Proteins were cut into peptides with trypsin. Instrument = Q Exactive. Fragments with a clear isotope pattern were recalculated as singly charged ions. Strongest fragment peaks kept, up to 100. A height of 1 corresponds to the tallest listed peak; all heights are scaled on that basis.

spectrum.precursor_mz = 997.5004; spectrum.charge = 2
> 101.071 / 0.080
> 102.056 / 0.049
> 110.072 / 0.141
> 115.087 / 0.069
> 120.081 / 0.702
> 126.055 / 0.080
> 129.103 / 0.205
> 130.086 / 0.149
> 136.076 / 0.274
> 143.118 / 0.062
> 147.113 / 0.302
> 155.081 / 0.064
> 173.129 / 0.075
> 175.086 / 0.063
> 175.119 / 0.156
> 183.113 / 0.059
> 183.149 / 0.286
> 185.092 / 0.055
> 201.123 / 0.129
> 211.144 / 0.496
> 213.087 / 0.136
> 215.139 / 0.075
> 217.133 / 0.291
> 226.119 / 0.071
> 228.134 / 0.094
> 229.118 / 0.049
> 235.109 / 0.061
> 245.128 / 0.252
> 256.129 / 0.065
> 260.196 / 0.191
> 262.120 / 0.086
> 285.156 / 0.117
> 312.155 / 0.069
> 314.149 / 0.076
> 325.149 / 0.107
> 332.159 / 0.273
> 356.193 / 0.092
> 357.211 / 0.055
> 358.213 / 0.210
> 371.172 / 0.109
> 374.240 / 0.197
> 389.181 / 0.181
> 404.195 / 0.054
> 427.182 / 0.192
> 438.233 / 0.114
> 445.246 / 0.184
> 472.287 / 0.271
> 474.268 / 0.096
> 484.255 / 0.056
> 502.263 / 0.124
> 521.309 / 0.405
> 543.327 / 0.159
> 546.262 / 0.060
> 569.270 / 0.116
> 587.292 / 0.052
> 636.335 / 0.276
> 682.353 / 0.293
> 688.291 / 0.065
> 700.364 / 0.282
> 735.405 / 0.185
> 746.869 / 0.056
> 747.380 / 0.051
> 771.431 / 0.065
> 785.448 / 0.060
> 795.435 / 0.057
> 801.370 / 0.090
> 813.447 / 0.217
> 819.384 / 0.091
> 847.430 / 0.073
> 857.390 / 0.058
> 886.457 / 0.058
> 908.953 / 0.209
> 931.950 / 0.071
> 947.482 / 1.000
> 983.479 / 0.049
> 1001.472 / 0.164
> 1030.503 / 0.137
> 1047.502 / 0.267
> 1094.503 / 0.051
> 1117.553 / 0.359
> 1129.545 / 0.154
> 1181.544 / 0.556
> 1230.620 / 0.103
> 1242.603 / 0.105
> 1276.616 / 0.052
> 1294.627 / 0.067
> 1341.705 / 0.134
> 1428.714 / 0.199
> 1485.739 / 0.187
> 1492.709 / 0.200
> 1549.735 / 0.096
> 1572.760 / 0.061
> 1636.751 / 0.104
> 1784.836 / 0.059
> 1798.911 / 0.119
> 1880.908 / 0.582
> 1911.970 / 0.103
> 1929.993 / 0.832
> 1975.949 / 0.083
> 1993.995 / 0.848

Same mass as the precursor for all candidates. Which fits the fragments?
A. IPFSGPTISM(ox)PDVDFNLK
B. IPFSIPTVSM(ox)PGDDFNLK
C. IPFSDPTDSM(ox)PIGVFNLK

Choice A (IPFSGPTISM(ox)PDVDFNLK).

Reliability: high
Annotated peaks: 147.113 is y1 +K, 260.196 is y2 +L, 374.240 is y3 +N, 521.309 is y4 +F, 636.335 is y5 +D, 735.405 is y6 +V, 947.482 is y8 +PD, 1094.503 is y9 +M(ox), 1181.544 is y10 +S, 1294.627 is y11 +I, 1492.709 is y13 +PT, 746.869 is y13²⁺, 1549.735 is y14 +G, 1880.908 is y17 +PFS, 211.144 is b2 +IP, 358.213 is b3 +F, 445.246 is b4 +S, 502.263 is b5 +G, 700.364 is b7 +PT, 813.447 is b8 +I, 1047.502 is b10 +SM(ox), 129.103 is y1-H2O, 130.086 is y1-NH3, 357.211 is y3-NH3, 1117.553 is y10-CH4SO, 1276.616 is y11-H2O, 931.950 is y17-H2O²⁺, 484.255 is b5-H2O, 682.353 is b7-H2O, 795.435 is b8-H2O, 183.149 is a2, 474.268 is a5, 785.448 is a8, 1993.995 is precursor, 155.081 is GP internal, 173.129 is IS-CO internal, 183.113 is IS-H2O internal, 185.092 is PD-CO internal, 201.123 is IS internal, 213.087 is PD internal, 215.139 is TI internal, 217.133 is PF-CO internal, 228.134 is NL internal, 235.109 is FS internal, 245.128 is PF internal, 256.129 is GPT internal, 262.120 is FN internal, 312.155 is PDV internal, 314.149 is PFS-H2O internal, 332.159 is PFS internal, 389.181 is PFSG internal, 427.182 is PDVD internal, 546.262 is PTISM(ox) internal, 688.291 is PDVDFN internal, 120.081 is immonium F